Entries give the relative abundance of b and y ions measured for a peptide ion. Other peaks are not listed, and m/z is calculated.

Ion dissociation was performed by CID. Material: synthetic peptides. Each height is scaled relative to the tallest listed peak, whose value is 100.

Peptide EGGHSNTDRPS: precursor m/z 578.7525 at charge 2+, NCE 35
203.103	29	y2
359.204	57	y3
381.152	14	b4
457.210	43	y8 2+
468.184	14	b5
477.705	43	b9 2+
485.720	14	y9 2+
514.231	100	y10 2+
689.321	43	y6
776.353	86	y7
798.301	29	b8
954.402	29	b9

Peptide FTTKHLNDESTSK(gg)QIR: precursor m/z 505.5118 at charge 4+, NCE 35
175.119	16	y1
208.634	1	y3 2+
243.475	2	b6 3+
249.123	12	b2
288.203	30	y2
308.166	2	b5 2+
311.842	4	y7 3+
329.703	24	y4 2+
350.171	4	b3
364.708	9	b6 2+
373.219	32	y5 2+
393.198	2	y9 3+
416.262	58	y3
421.730	5	b7 2+
423.743	8	y6 2+
425.539	1	b11 3+
431.213	4	y10 3+
454.549	3	b12 3+
467.259	12	y7 2+
468.907	19	y11 3+
479.243	34	b8 2+
514.594	6	y12 3+
531.781	9	y8 2+
535.262	13	b13 3+
543.764	16	b9 2+
557.292	7	y13 3+
577.948	22	b14 3+
587.280	18	b10 2+
589.294	9	y9 2+
590.975	100	y14 3+
615.325	22	b5
624.657	58	y15 3+
637.804	19	b11 2+
646.315	28	y10 2+
658.399	18	y4
681.320	27	b12 2+
702.857	7	y11 2+
728.409	3	b6
745.432	10	y5
771.387	13	y12 2+
802.389	3	b13 2+
846.479	2	y6
866.418	5	b14 2+
933.511	1	y7

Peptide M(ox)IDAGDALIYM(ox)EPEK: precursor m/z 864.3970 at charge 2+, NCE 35
261.127	2	b2
373.208	9	y3
376.154	8	b3
447.191	6	b4
502.251	8	y4
504.212	3	b5
555.281	1	y9 2+
619.239	15	b6
649.286	19	y5
690.276	14	b7
734.337	3	y13 2+
790.879	2	y14 2+
803.360	32	b8
812.349	100	y6
916.444	41	b9
925.434	61	y7
1038.518	30	y8
1079.508	9	b10
1109.555	20	y9
1224.582	11	y10
1226.543	8	b11
1281.603	30	y11
1352.640	13	y12
1355.586	12	b12
1467.667	20	y13
1581.681	3	b14

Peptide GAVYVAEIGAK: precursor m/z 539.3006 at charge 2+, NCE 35
218.150	11	y2
228.134	28	b3
259.153	1	y5 2+
275.171	23	y3
294.671	2	y6 2+
388.255	20	y4
391.198	30	b4
425.737	10	y8 2+
475.271	87	y9 2+
490.266	92	b5
510.790	11	y10 2+
517.298	80	y5
561.303	30	b6
588.335	99	y6
687.404	94	y7
690.346	18	b7
803.430	30	b8
850.467	100	y8
860.451	26	b9
931.488	19	b10
949.535	6	y9

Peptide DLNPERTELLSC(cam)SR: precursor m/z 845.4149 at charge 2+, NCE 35
509.214	3	y4
561.290	8	y9 2+
622.298	2	y5
674.338	5	y11 2+
714.843	1	b12 2+
725.358	1	b6
731.359	3	y12 2+
735.382	7	y6
787.901	100	y13 2+
826.405	2	b7
864.424	2	y7
955.448	4	b8
965.472	5	y8
1068.532	2	b9
1181.616	3	b10
1268.648	1	b11

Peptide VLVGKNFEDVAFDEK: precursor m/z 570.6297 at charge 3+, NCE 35
213.160	20	b2
276.155	5	y2
312.228	5	b3
354.682	2	y6 2+
369.250	1	b4
391.182	4	y3
444.253	4	b8 2+
497.345	2	b5
501.766	9	b9 2+
538.251	24	y4
550.251	6	y9 2+
551.301	19	b10 2+
586.819	7	b11 2+
609.288	31	y5
611.388	9	b6
660.353	2	b12 2+
671.320	4	y11 2+
699.830	27	y12 2+
708.356	6	y6
717.867	7	b13 2+
749.365	100	y13 2+
758.456	2	b7
782.388	1	b14 2+
805.907	14	y14 2+
823.383	8	y7
887.499	2	b8
952.426	1	y8
1002.525	3	b9
1099.494	2	y9

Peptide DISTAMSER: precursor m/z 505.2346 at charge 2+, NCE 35
175.119	14	y1
229.118	27	b2
304.162	4	y2
316.150	5	b3
391.194	29	y3
417.198	6	b4
447.721	27	y8 2+
488.235	40	b5
522.234	34	y4
593.271	19	y5
619.276	12	b6
694.319	13	y6
706.308	4	b7
781.351	100	y7
835.350	6	b8